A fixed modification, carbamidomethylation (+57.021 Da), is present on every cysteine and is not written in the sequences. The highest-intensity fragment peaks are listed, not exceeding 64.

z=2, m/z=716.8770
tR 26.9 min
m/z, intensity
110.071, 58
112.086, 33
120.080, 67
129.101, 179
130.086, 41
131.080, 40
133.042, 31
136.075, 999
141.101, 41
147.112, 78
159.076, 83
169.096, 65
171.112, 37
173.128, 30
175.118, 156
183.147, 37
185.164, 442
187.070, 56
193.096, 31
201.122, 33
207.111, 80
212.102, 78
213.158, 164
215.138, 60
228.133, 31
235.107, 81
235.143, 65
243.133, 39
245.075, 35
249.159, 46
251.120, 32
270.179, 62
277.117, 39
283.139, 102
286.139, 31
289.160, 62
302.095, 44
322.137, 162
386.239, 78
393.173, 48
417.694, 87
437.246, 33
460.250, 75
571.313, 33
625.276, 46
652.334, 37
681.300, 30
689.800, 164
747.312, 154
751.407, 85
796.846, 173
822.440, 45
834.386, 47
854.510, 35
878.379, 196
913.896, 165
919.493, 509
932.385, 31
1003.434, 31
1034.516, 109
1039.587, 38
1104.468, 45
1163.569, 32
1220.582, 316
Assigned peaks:
- imm. R-17, 112.086
- internal-AS-28, 131.080
- imm. Y, 136.075
- internal-PA-28, 141.101
- internal-AS, 159.076
- internal-PA, 169.096
- y1, 175.118
- a2, 185.164
- internal-GE, 187.070
- b2, 213.158
- internal-QV, 228.133
- internal-ED, 245.075
- b3, 270.179
- internal-VGE, 286.139
- internal-GED, 302.095
- y3, 437.246
- y8(2+), 460.250
- y6, 751.407
- y7, 822.440
- y8, 919.493
- y9, 1034.516
- y10, 1163.569
- y11, 1220.582
Rank 1: LVGEDPASQVYVR
Confidence in the match: 0.99
Other possibilities: none in contention
Molecular formula: C63H101N17O21; Precursor mass error: +2.5 ppm; Share of listed intensity explained: 55%; Bonds covered: 8 of 12; Observed mass: 1431.739 Da; Cleavage: one end was not made by the enzyme

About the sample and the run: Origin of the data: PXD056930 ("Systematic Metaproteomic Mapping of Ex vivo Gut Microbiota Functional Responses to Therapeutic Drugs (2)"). Conditions of this sample: organism: human gut metagenome; material: feces (ex vivo cultured gut microbiota). Proteins were subjected to digestion with trypsin. Instrument = Orbitrap Exploris 480; fragmentation = HCD.